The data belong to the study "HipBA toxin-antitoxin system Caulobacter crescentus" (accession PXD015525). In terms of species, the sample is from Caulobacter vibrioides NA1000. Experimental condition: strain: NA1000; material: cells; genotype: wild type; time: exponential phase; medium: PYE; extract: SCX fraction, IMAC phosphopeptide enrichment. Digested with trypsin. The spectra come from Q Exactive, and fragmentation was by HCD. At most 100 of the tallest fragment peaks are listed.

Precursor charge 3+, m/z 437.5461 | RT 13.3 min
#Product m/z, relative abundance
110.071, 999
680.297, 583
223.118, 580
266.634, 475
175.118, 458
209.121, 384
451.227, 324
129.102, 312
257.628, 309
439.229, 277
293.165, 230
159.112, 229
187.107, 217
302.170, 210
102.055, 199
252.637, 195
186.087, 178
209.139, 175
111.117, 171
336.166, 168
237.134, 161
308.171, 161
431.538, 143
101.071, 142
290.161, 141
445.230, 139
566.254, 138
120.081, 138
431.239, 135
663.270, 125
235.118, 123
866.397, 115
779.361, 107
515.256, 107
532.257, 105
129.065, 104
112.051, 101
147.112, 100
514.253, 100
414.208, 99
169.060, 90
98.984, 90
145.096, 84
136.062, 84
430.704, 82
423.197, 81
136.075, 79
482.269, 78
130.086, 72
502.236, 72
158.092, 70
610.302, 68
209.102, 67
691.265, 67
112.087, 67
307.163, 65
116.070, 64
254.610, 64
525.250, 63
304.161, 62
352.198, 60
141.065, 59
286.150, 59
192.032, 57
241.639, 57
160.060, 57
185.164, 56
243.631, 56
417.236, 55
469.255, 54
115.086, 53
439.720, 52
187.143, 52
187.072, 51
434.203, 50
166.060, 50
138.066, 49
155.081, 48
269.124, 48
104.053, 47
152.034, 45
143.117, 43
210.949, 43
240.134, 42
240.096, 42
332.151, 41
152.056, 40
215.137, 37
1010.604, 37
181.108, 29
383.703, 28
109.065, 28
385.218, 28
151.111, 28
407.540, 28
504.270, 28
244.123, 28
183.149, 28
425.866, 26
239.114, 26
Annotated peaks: 102.055 -> Imm-E | 110.071 -> Imm-H | 112.087 -> Imm-R-NH3 | 120.081 -> Imm-F | 158.092 -> y_1-NH3 | 159.112 -> int. SV-CO | 175.118 -> y_1 | 181.108 -> int. AH-CO | 187.107 -> int. SV | 209.102 -> int. AH | 209.139 -> a_2 | 223.118 -> b_4^2+ | 237.134 -> b_2 | 257.628 -> b_5-H2O^2+ | 266.634 -> b_5^2+ | 286.150 -> y_2-H2O | 290.161 -> b_3-H2O | 304.161 -> y_2 | 307.163 -> b_6-H2O^2+ | 308.171 -> b_3 | 417.236 -> a_4 | 430.704 -> b_8^2+ | 431.538 -> precursor-H2O^3+ | 434.203 -> y_3-NH3 | 445.230 -> b_4 | 451.227 -> y_3 | 502.236 -> y_8^2+ | 504.270 -> a_5 | 514.253 -> b_5-H2O | 532.257 -> b_5 | 566.254 -> y_4 | 663.270 -> y_5-NH3 | 680.297 -> y_5 | 779.361 -> y_6 | 866.397 -> y_7
ID: HVAHSVNDFER
Assignment confidence: 99%
Competing matches: none close
PTMs: none
Theoretical neutral mass: 1309.6163 Da
Error: +0.1 ppm
Intensity explained: 55%
Cleavages seen: 9 of 10
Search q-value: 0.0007
From protein: Uncharacterized protein (CCNA_02377, A0A0H3CAB0)
Species: Caulobacter vibrioides